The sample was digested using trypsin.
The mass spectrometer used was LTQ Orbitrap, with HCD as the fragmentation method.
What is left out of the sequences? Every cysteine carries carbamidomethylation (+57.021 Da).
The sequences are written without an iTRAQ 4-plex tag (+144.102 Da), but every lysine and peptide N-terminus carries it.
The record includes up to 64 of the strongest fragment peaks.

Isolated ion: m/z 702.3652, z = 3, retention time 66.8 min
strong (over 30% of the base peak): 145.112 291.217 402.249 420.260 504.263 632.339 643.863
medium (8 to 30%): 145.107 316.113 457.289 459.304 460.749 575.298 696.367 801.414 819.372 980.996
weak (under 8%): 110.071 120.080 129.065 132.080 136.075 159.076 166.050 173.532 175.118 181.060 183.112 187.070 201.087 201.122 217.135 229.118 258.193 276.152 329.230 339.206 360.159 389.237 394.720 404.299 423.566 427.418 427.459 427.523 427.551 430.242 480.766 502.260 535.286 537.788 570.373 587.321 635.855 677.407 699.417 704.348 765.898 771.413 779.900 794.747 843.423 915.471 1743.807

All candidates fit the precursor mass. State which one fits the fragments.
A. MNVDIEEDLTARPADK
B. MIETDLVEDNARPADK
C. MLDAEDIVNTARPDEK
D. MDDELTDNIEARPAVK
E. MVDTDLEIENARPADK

Final answer: C, MLDAEDIVNTARPDEK.

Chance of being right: 99%
Peak labels:
y2	420.260
b3	504.263
y2-18	402.249
y1	291.217
y10^2+	643.863
y4	632.339
b6	819.372
y13^2+	801.414
parent-18^3+	696.367
b4	575.298
int. DAE	316.113
b5	704.348
int. DA-28	159.076
y6^2+	430.242
int. AE	201.087
y9^2+	587.321
b2	389.237
y15^2+	915.471
y12^2+	765.898
y7^2+	480.766
y8^2+	537.788
int. LD	229.118
b1	276.152
b14^2+	843.423
y5-17	771.413
y5^2+	394.720
int. LD-28	201.122
int. DA	187.070
y3	535.286